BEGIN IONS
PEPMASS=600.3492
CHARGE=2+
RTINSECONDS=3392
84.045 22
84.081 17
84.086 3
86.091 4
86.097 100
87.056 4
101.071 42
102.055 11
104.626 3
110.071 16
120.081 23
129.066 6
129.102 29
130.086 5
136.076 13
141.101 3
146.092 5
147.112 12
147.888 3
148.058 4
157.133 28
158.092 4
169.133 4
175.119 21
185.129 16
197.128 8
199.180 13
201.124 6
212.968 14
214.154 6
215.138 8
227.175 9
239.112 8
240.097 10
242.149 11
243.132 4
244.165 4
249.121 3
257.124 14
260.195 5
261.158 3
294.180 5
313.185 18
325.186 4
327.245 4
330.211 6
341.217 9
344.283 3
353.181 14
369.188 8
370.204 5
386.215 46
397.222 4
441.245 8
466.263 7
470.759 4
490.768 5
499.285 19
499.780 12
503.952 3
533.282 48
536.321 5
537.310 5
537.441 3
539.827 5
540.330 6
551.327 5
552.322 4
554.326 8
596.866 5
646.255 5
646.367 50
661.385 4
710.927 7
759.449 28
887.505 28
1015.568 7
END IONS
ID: ALQQILFPNR
Assignment confidence: 99%
Not ruled out: none close
Chemical formula: C55H90N16O14; Monoisotopic mass: 1198.6822 Da; Intensity explained: 63%; Bond coverage: 7 of 9; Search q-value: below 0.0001; Taxon: Bos taurus; Precursor neutral mass: 1198.684 Da; Order not shown by the fragments: A1-L2, P8-N9
Marked peaks:
84.045: imm Q-NH3
86.097: imm L/I
87.056: imm N
101.071: imm Q
120.081: imm F
157.133: a2
158.092: y1-NH3
175.119: y1
185.129: b2
199.180: int. IL-CO
214.154: int. LQ-CO
227.175: int. IL
242.149: int. LQ
257.124: int. QQ
261.158: int. LF
313.185: b3
369.188: y3-NH3
386.215: y3
441.245: b4
499.780: y8-NH3++
533.282: y4
536.321: b5-H2O
554.326: b5
646.367: y5
759.449: y6
887.505: y7
1015.568: y8

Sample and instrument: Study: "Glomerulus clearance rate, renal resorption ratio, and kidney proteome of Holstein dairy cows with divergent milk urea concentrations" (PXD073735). The sample is from Bos taurus. Sample conditions: strain: German Holstein; material: kidney cortex and medulla; medium: total mixed ration, 15% crude protein. Protein cleavage by trypsin. MS/MS acquired on Q Exactive HF.